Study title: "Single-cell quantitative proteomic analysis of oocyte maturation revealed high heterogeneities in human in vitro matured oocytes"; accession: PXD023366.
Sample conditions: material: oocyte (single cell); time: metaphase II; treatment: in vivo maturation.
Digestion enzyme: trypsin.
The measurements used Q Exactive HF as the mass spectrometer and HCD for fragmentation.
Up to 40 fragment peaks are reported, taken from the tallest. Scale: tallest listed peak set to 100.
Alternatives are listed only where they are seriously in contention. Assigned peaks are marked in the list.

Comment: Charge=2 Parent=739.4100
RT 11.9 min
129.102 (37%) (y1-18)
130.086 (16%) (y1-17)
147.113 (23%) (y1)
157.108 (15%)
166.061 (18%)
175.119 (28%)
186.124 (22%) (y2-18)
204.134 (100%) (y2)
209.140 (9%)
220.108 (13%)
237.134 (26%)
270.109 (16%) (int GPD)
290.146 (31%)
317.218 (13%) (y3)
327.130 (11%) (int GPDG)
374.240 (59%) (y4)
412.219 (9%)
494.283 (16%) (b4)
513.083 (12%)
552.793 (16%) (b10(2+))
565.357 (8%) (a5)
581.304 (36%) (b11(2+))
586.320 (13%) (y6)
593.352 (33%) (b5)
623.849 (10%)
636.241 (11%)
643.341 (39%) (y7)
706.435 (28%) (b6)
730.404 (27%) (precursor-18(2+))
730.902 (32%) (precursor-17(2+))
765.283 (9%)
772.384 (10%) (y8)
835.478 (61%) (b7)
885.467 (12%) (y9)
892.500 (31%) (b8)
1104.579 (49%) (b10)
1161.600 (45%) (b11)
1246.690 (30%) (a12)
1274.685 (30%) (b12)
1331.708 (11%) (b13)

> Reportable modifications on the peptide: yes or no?
Nope.

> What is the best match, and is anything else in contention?
RHTVVLEGPDGIGK
Probability: 99%
Competing matches: none